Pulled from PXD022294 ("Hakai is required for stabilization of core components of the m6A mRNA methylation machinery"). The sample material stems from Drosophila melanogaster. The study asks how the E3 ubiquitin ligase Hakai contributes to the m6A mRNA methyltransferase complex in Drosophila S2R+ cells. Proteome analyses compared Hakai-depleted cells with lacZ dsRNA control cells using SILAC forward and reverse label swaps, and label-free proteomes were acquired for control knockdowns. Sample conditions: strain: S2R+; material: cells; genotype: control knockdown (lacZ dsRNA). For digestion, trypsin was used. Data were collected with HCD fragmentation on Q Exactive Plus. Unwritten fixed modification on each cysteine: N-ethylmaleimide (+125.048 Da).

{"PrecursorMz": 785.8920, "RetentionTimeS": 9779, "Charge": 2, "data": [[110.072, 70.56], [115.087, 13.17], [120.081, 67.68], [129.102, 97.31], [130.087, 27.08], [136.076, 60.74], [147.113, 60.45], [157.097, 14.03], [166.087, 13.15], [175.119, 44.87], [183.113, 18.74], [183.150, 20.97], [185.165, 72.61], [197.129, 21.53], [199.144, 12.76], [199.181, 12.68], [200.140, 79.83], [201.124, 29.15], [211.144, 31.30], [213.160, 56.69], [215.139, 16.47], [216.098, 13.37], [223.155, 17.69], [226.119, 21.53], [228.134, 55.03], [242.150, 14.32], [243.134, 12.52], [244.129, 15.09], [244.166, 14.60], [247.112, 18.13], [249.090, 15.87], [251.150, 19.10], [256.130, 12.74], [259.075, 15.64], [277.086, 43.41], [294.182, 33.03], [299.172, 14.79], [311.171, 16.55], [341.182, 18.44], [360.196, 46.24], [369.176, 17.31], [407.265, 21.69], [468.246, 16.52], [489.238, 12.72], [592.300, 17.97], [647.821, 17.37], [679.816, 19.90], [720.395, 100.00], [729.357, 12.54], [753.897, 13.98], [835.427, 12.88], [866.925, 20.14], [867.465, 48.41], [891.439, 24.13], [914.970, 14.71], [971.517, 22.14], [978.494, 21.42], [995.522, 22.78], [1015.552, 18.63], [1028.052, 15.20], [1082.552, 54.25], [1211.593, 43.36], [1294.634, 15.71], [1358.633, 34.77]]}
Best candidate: IVM(+15.99)ESQFPSELFK (0.99)
PTMs: oxidation on M3
Mass error: -3.5 ppm
Explained intensity: 55%
Bond coverage: 10 of 12
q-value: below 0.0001
Marked peaks: 120.081 F immonium, 129.102 y(1)-H2O, 130.087 y(1)-NH3, 147.113 y(1), 185.165 a(2), 213.160 b(2), 215.139 internal-EL-CO, 216.098 internal-SQ, 243.134 internal-EL, 247.112 internal-VM(+15.99), 249.090 internal-M(+15.99)E-CO, 259.075 internal-M(+15.99)E-H2O, 277.086 internal-M(+15.99)E, 294.182 y(2), 360.196 b(3), 407.265 y(3), 489.238 b(4), 647.821 y(11)-CH4SO++, 679.816 y(11)++, 720.395 y(6), 729.357 y(12)++, 753.897 precursor-CH4SO++, 867.465 y(7), 978.494 y(8)-NH3, 995.522 y(8), 1082.552 y(9), 1211.593 y(10), 1294.634 y(11)-CH4SO, 1358.633 y(11)